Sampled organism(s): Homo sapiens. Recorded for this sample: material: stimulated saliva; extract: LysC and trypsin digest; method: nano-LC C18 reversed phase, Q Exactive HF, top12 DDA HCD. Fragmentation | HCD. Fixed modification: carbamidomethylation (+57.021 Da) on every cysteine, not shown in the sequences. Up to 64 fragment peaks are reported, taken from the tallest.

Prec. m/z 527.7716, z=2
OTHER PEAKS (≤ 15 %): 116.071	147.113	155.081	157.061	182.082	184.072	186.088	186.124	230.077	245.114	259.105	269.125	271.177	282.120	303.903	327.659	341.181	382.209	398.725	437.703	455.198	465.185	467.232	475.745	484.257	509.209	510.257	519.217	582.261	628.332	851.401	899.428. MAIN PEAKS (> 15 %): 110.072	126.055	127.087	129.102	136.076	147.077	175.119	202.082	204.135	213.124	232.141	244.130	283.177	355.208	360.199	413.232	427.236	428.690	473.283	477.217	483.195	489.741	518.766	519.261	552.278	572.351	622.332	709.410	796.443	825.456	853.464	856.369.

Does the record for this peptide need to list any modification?
No, none to report.

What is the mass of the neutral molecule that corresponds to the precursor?
Using (m/z − 1.00728) × 2, the mass is 1053.529 Da.

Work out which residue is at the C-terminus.
That is arginine (R).

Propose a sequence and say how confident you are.
SNGSHVLQGR [0.90]

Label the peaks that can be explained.
y(1)	175.119
y(2)	232.141
y(3)	360.199
y(4)	473.283
y(5)	572.351
y(6)	709.410
y(6)^2	355.208
y(7)	796.443
y(7)^2	398.725
y(8)	853.464
y(8)^2	427.236
y(9)^2	484.257
b(2)	202.082
b(3)	259.105
b(5)	483.195
b(6)	582.261
y(9)-NH3^2	475.745
b(2)-H2O	184.072
b(5)-H2O	465.185
a(5)	455.198
parent-H2O^2	518.766
parent-NH3^2	519.261
int(QG)	186.088
int(GSH)	282.120
imm(H)	110.072